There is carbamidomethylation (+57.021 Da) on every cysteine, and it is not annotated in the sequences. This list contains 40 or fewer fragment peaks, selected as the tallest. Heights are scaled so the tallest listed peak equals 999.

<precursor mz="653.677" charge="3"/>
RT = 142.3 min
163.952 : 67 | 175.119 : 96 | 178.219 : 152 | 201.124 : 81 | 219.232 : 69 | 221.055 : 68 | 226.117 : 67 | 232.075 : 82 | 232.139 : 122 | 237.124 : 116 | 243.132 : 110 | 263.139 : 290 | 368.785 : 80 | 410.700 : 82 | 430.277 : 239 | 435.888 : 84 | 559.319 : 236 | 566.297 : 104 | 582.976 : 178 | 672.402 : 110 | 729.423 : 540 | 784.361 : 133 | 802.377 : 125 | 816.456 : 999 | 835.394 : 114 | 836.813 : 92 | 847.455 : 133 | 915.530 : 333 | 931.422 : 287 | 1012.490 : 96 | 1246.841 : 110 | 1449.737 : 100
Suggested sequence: ACADVTLAELVSGLEVVGR
Posterior probability: 0.99
Modifications: only the fixed ones | Chemical formula: C83H143N23O29S | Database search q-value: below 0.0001 | Source protein: Guanine nucleotide-binding protein G(I)/G(S)/G(T) subunit beta-3 (GNB3, P16520) | Organism: Homo sapiens | Measured neutral mass: 1958.009 Da
Annotated peaks: 175.119 is y1; 201.124 is internal VT; 232.075 is b2; 232.139 is y2; 243.132 is internal EL; 430.277 is y4; 559.319 is y5; 672.402 is y6; 729.423 is y7; 784.361 is b8-H2O; 802.377 is b8; 816.456 is y8; 915.530 is y9; 931.422 is b9

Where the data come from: Species: Homo sapiens. The sample: material: retinal pigment epithelium, organelle-enriched fraction; clinical group: no AMD (Minnesota Grading System stage 1). Enzymatic digestion was performed using trypsin. Acquisition instrument: Orbitrap Fusion Lumos.